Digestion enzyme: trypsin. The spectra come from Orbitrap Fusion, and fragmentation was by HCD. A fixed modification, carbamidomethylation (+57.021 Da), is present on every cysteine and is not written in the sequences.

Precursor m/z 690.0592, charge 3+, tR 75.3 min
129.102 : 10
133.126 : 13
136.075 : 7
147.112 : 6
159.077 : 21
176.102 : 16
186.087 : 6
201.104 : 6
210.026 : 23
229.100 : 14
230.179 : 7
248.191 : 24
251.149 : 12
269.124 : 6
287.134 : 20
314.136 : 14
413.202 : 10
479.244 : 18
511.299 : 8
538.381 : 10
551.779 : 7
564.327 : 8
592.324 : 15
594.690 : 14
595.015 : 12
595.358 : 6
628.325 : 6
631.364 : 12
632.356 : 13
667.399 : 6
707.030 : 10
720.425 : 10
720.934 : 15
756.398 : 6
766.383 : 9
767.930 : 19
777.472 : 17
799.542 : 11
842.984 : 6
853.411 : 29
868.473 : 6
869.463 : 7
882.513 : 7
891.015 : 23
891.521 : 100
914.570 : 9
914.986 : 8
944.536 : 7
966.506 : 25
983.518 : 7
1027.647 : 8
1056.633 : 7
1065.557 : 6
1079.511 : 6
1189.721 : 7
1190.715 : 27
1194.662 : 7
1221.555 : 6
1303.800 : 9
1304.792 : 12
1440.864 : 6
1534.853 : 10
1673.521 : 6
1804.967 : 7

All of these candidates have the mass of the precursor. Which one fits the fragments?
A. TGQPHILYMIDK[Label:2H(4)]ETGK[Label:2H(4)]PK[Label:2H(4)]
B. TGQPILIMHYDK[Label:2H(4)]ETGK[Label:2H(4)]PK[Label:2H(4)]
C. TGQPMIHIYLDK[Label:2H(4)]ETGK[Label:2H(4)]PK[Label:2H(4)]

Option: C; peptide: TGQPMIHIYLDK[Label:2H(4)]ETGK[Label:2H(4)]PK[Label:2H(4)].

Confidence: 0.99
Identified fragments:
ion	m/z
y1-18	133.126
immonium Y	136.075
b2	159.077
y2-18	230.179
y2	248.191
b3-18	269.124
b3	287.134
internal PMIH	479.244
y5	538.381
internal PMIHI	592.324
y12^2	720.934
y13^2	777.472
y7	799.542
y15-18^2	882.513
y15^2	891.521
y8	914.570
y9	1027.647
y10	1190.715
y11	1303.800
y11 iso1	1304.792
y12	1440.864